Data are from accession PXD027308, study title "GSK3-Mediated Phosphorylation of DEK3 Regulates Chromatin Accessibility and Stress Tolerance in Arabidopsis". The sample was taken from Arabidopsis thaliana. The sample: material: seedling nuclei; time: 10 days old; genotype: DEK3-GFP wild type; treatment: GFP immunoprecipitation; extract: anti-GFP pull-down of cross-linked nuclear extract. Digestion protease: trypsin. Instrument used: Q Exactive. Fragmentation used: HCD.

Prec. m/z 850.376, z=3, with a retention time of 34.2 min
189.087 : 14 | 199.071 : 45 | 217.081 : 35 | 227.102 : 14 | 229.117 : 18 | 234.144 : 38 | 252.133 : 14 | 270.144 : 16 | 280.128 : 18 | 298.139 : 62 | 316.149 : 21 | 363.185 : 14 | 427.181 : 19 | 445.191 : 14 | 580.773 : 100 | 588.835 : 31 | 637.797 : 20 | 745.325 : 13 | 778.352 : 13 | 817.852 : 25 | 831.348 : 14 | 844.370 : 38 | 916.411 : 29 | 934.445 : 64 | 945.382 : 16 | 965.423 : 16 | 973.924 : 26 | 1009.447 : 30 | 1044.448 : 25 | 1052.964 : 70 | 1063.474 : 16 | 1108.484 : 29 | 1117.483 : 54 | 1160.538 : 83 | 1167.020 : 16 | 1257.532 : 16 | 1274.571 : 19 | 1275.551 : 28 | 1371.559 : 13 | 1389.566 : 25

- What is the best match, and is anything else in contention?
  ESVESADNKDAENPEGEQEKESK
Posterior probability: 0.99

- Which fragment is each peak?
  y2 at 234.144, y3 at 363.185, y8 at 934.445, y9 at 1063.474, y10 at 1160.538, y10^2 at 580.773, y11 at 1274.571, y11^2 at 637.797, y16^2 at 916.411, y17^2 at 973.924, y18^2 at 1009.447, y19^2 at 1052.964, y20^2 at 1117.483, y20^3 at 745.325, y21^2 at 1167.020, y21^3 at 778.352, b2 at 217.081, b3 at 316.149, b4 at 445.191, b13 at 1389.566, y17-NH3^2 at 965.423, y19-NH3^2 at 1044.448, y20-H2O^2 at 1108.484, b2-H2O at 199.071, b3-H2O at 298.139, b4-H2O at 427.181, b12-H2O at 1257.532, b13-H2O at 1371.559, a2 at 189.087, precursor-H2O^3 at 844.370, int(PE) at 227.102, int(VE) at 229.117